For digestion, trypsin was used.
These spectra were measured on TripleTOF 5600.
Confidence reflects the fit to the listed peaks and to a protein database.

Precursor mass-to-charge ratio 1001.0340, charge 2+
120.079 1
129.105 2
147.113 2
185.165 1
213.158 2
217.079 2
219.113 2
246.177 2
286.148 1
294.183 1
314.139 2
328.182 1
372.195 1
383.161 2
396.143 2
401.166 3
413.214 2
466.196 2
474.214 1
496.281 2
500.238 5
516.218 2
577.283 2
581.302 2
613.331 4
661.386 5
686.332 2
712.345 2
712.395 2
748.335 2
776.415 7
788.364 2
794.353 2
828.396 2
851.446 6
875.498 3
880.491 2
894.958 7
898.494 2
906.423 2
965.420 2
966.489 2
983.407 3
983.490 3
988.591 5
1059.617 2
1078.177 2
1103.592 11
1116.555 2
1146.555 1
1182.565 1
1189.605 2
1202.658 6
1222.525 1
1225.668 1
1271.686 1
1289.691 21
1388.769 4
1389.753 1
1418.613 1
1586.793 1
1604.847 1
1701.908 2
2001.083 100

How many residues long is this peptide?
Its length is 20 residues.

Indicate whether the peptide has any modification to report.
Negative.

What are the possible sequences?
1. LVSPSEVSVDLVDGGSTIVK, 0.90

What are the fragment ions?
| m/z | ion |
|---|---|
| 147.11 | y1 |
| 185.17 | a2 |
| 213.16 | b2 |
| 246.18 | y2 |
| 401.17 | internal-SPSE |
| 500.24 | internal-PSEVS |
| 613.33 | b6 |
| 661.39 | y7 |
| 712.40 | b7 |
| 776.42 | y8 |
| 851.45 | y17^2 |
| 875.50 | y9 |
| 880.49 | b9-H2O |
| 894.96 | y18^2 |
| 898.49 | b9 |
| 1103.59 | y11 |
| 1202.66 | y12 |
| 1225.67 | b12 |
| 1271.69 | y13-H2O |
| 1289.69 | y13 |
| 1388.77 | y14 |
| 1604.85 | y16 |
| 1701.91 | y17 |
| 2001.08 | prec |

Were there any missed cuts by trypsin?
None present.

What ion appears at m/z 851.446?
Ion y17^2 is the peak at m/z 851.446: the last 17 residues (PSEVSVDLVDGGSTIVK), charge 2+.

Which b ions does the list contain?
b2, b6, b7, b9 and b12.